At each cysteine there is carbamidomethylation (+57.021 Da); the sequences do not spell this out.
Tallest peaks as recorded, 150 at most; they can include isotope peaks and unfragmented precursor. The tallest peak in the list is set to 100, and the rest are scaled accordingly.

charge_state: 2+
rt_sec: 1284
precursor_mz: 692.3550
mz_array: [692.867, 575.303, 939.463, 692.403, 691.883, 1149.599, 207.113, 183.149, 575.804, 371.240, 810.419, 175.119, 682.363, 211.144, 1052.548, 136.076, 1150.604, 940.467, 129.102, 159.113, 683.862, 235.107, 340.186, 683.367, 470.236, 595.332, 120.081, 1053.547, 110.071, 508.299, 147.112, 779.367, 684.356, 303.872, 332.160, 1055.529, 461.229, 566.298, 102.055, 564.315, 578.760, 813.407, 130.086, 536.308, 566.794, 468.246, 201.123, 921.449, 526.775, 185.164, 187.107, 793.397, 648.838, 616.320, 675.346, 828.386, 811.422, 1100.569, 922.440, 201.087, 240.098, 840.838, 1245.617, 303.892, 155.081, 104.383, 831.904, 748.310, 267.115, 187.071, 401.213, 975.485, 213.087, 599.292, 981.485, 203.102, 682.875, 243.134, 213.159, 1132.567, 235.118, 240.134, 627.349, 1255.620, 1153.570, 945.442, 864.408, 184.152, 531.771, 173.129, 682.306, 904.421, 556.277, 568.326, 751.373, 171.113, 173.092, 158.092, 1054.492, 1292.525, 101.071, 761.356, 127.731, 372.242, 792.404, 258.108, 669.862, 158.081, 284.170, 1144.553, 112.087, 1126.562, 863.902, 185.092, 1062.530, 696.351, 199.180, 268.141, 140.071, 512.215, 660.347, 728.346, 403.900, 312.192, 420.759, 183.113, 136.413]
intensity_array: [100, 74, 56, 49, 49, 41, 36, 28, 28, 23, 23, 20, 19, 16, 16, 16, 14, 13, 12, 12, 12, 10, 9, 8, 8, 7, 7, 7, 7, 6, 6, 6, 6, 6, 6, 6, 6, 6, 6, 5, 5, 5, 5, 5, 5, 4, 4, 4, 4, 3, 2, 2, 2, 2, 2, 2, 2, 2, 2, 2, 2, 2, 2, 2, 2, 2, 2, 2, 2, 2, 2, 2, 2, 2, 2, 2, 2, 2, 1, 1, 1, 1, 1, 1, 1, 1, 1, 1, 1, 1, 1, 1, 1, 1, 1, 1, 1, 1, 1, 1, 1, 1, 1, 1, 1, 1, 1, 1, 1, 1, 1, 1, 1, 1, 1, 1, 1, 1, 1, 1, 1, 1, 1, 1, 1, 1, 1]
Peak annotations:
175.12  y1 +R
371.24  y3 +PV
508.30  y4 +H
595.33  y5 +S
682.36  y6 +S
810.42  y7 +Q
939.46  y8 +E
470.24  y8++
1052.55  y9 +I
526.78  y9++
1149.60  y10 +P
575.30  y10++
648.84  y11++ +F
235.11  b2 +SF
332.16  b3 +P
158.09  y1-NH3
792.40  y7-H2O
793.40  y7-NH3
921.45  y8-H2O
922.44  y8-NH3
461.23  y8-H2O++
1132.57  y10-NH3
566.30  y10-H2O++
556.28  b5-H2O
207.11  a2
183.15  internal PI-CO
211.14  internal PI
235.12  internal HP
240.10  internal EQ-H2O
243.13  internal IE
258.11  internal EQ
340.19  internal PIE
468.25  internal PIEQ
101.07  imm. Q
102.06  imm. E
110.07  imm. H
112.09  imm. R-NH3
120.08  imm. F
184.15  internal PI-CO isotope
372.24  y3 isotope
575.80  y10++ isotope
683.37  y6 isotope
811.42  y7 isotope
940.47  y8 isotope
1053.55  y9 isotope
1150.60  y10 isotope
Top candidate: SFPIEQSSHPVR
Assignment confidence: 0.99
Modifications: none; Elemental formula: C61H94N18O19; Theoretical neutral mass: 1382.6943 Da; Mass error: +0.9 ppm; Source protein: WD repeat-containing protein 13 (WDR13, Q9H1Z4); Position in protein: 398-409; Protein's organism: Homo sapiens

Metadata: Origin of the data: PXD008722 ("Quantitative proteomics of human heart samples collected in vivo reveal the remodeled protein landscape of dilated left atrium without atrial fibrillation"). This sample is of Homo sapiens origin. The sample: material: right atrium biopsy; clinical group: mitral valve regurgitation; fraction: 6. Peptides were produced with trypsin as the protease. Note that the data were acquired on Q Exactive with HCD fragmentation.